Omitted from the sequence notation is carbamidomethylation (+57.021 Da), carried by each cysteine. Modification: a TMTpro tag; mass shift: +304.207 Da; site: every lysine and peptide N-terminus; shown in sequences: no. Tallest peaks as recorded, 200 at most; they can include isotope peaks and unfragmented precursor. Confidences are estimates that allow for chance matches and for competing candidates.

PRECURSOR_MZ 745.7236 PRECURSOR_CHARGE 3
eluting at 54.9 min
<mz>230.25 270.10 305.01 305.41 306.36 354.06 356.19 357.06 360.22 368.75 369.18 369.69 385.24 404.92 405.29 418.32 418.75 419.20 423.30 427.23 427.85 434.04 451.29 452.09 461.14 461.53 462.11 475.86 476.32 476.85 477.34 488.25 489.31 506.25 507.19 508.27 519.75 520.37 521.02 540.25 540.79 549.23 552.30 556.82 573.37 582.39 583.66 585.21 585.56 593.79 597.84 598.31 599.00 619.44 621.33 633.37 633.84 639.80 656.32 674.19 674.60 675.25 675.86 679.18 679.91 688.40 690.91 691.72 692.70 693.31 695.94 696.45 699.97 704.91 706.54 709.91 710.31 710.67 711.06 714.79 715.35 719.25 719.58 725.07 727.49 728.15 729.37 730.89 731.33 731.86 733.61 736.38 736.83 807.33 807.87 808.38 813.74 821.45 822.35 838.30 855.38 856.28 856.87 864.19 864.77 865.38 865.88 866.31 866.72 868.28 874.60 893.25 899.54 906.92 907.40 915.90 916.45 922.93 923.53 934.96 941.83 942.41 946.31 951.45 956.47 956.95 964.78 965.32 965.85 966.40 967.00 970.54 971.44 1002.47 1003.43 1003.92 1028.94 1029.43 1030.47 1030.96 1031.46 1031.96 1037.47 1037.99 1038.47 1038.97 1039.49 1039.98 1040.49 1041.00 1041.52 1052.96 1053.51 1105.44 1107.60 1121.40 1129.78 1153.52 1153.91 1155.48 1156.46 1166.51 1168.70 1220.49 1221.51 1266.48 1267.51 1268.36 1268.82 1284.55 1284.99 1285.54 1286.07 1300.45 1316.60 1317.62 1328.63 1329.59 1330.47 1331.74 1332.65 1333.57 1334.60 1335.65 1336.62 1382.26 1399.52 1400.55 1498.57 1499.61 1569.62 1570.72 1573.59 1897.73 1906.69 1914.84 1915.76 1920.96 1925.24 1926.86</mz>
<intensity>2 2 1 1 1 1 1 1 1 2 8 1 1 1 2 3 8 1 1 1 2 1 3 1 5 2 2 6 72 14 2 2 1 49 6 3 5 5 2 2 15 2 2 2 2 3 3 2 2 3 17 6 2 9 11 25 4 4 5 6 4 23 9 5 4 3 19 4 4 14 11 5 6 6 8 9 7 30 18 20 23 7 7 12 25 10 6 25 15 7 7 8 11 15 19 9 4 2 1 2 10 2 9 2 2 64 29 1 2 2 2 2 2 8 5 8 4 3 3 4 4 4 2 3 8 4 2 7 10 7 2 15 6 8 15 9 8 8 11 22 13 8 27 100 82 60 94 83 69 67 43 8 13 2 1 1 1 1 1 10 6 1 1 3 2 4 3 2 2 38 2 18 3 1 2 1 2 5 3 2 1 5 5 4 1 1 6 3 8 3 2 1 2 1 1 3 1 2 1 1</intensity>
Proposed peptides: {"KVDENAYGEDTVMR": "very high"}
Monoisotopic mass: 2234.1498 Da
Explained intensity: 24%
Bond coverage: 11 of 13
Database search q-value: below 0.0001
Protein's organism: Streptomyces formicae
Peaks accounted for: b2(2+) 418.75, b3(2+) 476.32, y4 506.25, y4 13C 507.19, b4(2+) 540.79, b5(2+) 597.84, y5 621.33, b6(2+) 633.37, b7(2+) 715.35, y7 807.33, b9(2+) 807.87, b10(2+) 865.38, a3 923.53, b3 951.45, b12-H2O(2+) 956.47, b12(2+) 965.85, y8 970.54, y8 13C 971.44, b13(2+) 1030.96, y10 1155.48, y10 13C 1156.46, y11 1284.55, y12 1399.52, y12 13C 1400.55, y13 1498.57, y13 13C 1499.61

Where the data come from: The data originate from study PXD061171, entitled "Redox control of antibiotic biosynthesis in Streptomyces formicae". The analysed material came from Streptomyces formicae. Sample conditions: material: whole-cell biomass; medium: SFM agar; time: 5 days growth. The protein sample was treated with trypsin for digestion. The instrument was Orbitrap Eclipse, and the fragmentation method was CID. The fragment scans are low resolution (about ±0.5 m/z).